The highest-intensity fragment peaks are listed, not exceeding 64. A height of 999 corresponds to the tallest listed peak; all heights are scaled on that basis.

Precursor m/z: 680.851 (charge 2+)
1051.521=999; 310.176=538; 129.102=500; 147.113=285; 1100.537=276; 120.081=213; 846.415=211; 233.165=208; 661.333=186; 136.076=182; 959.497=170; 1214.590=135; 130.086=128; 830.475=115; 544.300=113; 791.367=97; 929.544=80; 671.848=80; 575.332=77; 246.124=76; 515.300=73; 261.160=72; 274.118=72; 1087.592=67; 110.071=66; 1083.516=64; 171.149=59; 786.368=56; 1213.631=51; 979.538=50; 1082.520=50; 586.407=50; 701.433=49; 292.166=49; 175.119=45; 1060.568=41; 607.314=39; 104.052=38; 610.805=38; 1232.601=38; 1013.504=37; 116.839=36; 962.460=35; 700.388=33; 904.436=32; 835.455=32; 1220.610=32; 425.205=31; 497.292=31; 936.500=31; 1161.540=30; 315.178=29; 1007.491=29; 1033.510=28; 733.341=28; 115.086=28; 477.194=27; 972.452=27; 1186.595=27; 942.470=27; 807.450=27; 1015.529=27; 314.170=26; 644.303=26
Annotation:
- 147.113: y1+
- 310.176: y2+
- 425.205: y3+
- 786.368: y6+
- 942.470: y7+
- 1013.504: y8+
- 1100.537: y9+
- 1213.631: y10+
- 607.314: y10++
- 261.160: b2+
- 575.332: b5+
- 835.455: b7+
- 936.500: b8+
- 1051.521: b9+
- 1214.590: b10+
- 129.102: y1-H2O+
- 130.086: y1-NH3+
- 292.166: y2-H2O+
- 1082.520: y9-H2O+
- 1083.516: y9-NH3+
- 1033.510: b9-H2O+
- 233.165: a2+
- 807.450: a7+
- 1186.595: a10+
- 671.848: p-H2O++
- 315.178: int(SAR)
- 120.081: imm. F
- 136.076: imm. Y
Possible peptides:
  FLSARPYTDYK, probability 0.99
Theoretical neutral mass: 1359.6823 Da
Explained intensity: 66%
Taxon: Akkermansia muciniphila
Precursor neutral mass: 1359.687 Da
Residues whose order the peaks leave open: P6-Y7
Likely interfering peptide: AAGCMVEDGKILR/2 at m/z 681.85, with y1+ 175.119, y5+ 586.407, y6+ 701.433, y7+ 830.475, y8+ 929.544, y11+ 1220.610

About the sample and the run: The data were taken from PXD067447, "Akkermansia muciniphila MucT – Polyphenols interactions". The sample under study is from Akkermansia muciniphila ATCC BAA-835. Sample conditions: strain: MucT (ATCC BAA-835); material: cells; medium: basal medium; treatment: vehicle control; time: 21 h. Digestion protease: trypsin. The mass spectrometer used was Orbitrap Exploris 480, with HCD as the fragmentation method.